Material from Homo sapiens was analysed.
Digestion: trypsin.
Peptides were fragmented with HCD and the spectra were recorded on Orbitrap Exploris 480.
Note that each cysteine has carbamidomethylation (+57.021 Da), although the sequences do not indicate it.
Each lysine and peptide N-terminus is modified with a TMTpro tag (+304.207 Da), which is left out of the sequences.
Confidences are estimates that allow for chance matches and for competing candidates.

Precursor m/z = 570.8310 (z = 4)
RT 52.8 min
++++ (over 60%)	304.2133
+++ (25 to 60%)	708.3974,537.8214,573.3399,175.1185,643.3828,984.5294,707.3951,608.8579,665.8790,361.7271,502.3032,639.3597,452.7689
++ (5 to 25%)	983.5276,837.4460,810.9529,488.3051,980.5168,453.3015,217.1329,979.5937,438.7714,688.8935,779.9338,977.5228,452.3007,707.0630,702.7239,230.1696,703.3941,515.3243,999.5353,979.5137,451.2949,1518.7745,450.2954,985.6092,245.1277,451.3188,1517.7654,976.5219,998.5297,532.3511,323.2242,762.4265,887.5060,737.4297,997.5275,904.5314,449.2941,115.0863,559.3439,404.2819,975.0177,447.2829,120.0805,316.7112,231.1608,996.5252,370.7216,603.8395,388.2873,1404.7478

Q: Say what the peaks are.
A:
175.1185,y1
304.2133,y2(2+)
361.7271,y3(2+)
603.8395,y8(2+)
639.3597,y9(2+)
688.8935,y10(2+)
762.4265,y11(2+)
810.9529,y12(2+)
231.1608,b1(2+)
532.3511,b2
904.5314,b5
452.7689,b5(2+)
502.3032,b6(2+)
537.8214,b7(2+)
573.3399,b8(2+)
608.8579,b9(2+)
665.8790,b10(2+)
779.9338,b12(2+)
837.4460,b13(2+)
515.3243,b2-NH3
643.3828,b3-NH3
370.7216,b4-NH3(2+)
887.5060,b5-NH3
217.1329,internal PF-CO
245.1277,internal PF
120.0805,Imm-F

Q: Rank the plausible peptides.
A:
1. RAQPFVAAANIDDKR - 99%

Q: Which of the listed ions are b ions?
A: b1, b2, b5, b6, b7, b8, b9, b10, b12 and b13.

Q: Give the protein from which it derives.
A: Isoform 2 of PDZ and LIM domain protein 3 (PDLIM3, Q53GG5-2), residues 122 to 136 (not unique: other genes encoding it, 1).

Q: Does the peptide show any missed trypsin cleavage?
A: Number missed: 2, directly after R1 and K14.

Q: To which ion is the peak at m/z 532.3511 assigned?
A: Ion: b2. m/z: 532.3511. Corresponds to the first 2 residues (RA), charge 1+.